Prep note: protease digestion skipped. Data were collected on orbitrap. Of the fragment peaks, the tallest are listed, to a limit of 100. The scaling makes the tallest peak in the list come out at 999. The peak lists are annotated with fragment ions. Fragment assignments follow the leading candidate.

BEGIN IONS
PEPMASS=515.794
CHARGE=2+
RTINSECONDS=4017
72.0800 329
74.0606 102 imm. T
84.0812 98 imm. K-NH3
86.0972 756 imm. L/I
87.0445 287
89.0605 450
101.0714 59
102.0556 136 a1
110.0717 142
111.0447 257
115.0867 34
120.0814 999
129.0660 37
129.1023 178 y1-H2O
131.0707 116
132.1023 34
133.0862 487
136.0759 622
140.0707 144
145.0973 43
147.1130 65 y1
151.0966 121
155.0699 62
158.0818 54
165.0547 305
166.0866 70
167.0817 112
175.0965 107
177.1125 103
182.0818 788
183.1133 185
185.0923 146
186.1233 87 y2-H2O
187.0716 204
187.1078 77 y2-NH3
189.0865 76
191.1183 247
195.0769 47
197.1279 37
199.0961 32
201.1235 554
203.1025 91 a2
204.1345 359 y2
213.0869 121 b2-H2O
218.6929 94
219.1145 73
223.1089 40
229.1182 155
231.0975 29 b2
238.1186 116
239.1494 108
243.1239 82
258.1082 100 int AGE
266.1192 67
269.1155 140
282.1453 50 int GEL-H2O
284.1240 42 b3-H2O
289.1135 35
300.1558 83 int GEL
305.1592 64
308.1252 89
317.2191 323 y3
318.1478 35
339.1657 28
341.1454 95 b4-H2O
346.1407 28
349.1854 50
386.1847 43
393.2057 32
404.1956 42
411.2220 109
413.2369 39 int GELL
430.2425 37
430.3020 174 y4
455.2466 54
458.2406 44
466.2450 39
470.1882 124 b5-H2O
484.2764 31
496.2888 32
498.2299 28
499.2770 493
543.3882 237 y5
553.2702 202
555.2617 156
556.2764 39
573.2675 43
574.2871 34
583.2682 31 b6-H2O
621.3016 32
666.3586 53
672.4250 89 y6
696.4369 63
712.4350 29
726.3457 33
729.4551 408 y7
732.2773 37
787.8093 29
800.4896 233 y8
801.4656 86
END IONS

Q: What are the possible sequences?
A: ETAGELLLGK, probability 0.99

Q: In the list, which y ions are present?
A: y1, y2, y3, y4, y5, y6, y7 and y8.

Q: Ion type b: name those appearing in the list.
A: b2.